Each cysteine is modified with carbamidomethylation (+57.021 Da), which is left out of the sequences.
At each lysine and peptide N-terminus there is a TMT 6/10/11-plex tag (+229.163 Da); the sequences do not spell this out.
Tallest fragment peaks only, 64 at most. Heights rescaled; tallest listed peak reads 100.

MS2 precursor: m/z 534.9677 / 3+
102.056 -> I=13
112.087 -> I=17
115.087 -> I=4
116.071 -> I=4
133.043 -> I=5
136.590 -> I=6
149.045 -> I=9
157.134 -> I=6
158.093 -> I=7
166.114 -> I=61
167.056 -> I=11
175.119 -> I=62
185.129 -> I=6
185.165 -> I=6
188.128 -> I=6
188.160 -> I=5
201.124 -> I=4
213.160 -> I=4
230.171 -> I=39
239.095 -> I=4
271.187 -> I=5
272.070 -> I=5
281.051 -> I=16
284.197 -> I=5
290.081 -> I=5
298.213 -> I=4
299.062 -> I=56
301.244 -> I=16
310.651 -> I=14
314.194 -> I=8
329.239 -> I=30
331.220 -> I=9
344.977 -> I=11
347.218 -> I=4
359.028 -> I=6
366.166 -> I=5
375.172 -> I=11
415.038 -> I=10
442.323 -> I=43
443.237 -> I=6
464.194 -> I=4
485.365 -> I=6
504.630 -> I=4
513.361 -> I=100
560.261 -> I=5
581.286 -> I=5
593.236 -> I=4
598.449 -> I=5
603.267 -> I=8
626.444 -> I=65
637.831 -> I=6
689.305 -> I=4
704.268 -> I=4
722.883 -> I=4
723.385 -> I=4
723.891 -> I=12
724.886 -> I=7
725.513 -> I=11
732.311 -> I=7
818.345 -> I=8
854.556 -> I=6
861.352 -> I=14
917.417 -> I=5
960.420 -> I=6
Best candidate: VLALVEECERR [0.99]
Modifications: only the fixed ones
Calculated monoisotopic mass: 1601.8762 Da
Precursor mass error: +3.1 ppm
Explained intensity: 74%
Bonds covered: 9 of 10
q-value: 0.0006
Source protein: Tuftelin-interacting protein 11 (Tfip11, Q9ERA6)
Position in protein: 377-387
Precursor neutral mass: 1601.881 Da
Stretches of unproven order: C8-E9
Annotated peaks:
102.056 -> I=13 (Imm-E)
112.087 -> I=17 (Imm-R-17)
115.087 -> I=4 (n/a)
116.071 -> I=4 (n/a)
133.043 -> I=5 (Imm-C(cam))
136.590 -> I=6 (n/a)
149.045 -> I=9 (n/a)
157.134 -> I=6 (internal-LA-28)
158.093 -> I=7 (y1-17)
166.114 -> I=61 (y2^2)
167.056 -> I=11 (n/a)
175.119 -> I=62 (y1)
185.129 -> I=6 (internal-LA)
185.165 -> I=6 (internal-LV-28)
188.128 -> I=6 (n/a)
188.160 -> I=5 (n/a)
201.124 -> I=4 (n/a)
213.160 -> I=4 (internal-LV)
230.171 -> I=39 (whole tag)
239.095 -> I=4 (n/a)
271.187 -> I=5 (n/a)
272.070 -> I=5 (internal-EC-18)
281.051 -> I=16 (n/a)
284.197 -> I=5 (internal-ALV)
290.081 -> I=5 (internal-EC)
298.213 -> I=4 (internal-LAL)
299.062 -> I=56 (n/a)
301.244 -> I=16 (a1)
310.651 -> I=14 (y4^2)
314.194 -> I=8 (y2-17)
329.239 -> I=30 (b1)
331.220 -> I=9 (y2)
344.977 -> I=11 (n/a)
347.218 -> I=4 (n/a)
359.028 -> I=6 (n/a)
366.166 -> I=5 (y5-18^2)
375.172 -> I=11 (y5^2)
415.038 -> I=10 (n/a)
442.323 -> I=43 (b2)
443.237 -> I=6 (y3-17)
464.194 -> I=4 (n/a)
485.365 -> I=6 (a3)
504.630 -> I=4 (n/a)
513.361 -> I=100 (b3)
560.261 -> I=5 (n/a)
581.286 -> I=5 (y9^2)
593.236 -> I=4 (n/a)
598.449 -> I=5 (a4)
603.267 -> I=8 (y4-17)
626.444 -> I=65 (b4)
637.831 -> I=6 (y10^2)
689.305 -> I=4 (n/a)
704.268 -> I=4 (n/a)
722.883 -> I=4 (n/a)
723.385 -> I=4 (n/a)
723.891 -> I=12 (n/a)
724.886 -> I=7 (n/a)
725.513 -> I=11 (b5)
732.311 -> I=7 (y5-17)
818.345 -> I=8 (n/a)
854.556 -> I=6 (b6)
861.352 -> I=14 (y6-17)
917.417 -> I=5 (n/a)
960.420 -> I=6 (y7-17)

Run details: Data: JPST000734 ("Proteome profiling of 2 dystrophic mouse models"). Organism: Mus musculus. Sample details: strain: C57BL/6 background; material: tibialis anterior muscle; health: mixed: healthy and Duchenne muscular dystrophy models; time: 16 weeks of age; multiplexed genotypes: wild type, mdx, mdx52 (3 mice each); fraction: IEF fraction 72. Cleavage enzyme: trypsin. MS2 spectra: HCD, acquired on Q Exactive.